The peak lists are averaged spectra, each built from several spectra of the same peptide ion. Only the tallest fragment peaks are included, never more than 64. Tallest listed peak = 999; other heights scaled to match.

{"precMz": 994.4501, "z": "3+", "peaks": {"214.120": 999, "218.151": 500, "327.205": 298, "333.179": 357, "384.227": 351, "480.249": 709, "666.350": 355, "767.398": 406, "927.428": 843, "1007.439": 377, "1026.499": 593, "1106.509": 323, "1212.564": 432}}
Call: [Carbamidomethyl]-GVLGYTEDDVVSTDFNGEVC[Carbamidomethyl]TSVFDAK (0.99)
PTMs: carbamidomethylation on the N-terminus and carbamidomethylation on C20 | Calculated monoisotopic mass: 2980.3284 Da | Bonds covered: 13 of 26 | Protein's organism: Escherichia coli | Order not fixed by the main ion series: G1-V2, Y5-D9, V11-N16, G17-E18, S22-V23, A26-K27
Annotated peaks:
218.151: y2
333.179: y3
480.249: y4
666.350: y6
767.398: y7
927.428: y8
1026.499: y9
1212.564: y11
214.120: b2
327.205: b3
384.227: b4
1007.439: b9
1106.509: b10

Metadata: The specimen is from Escherichia coli. Spectra were acquired by HCD fragmentation.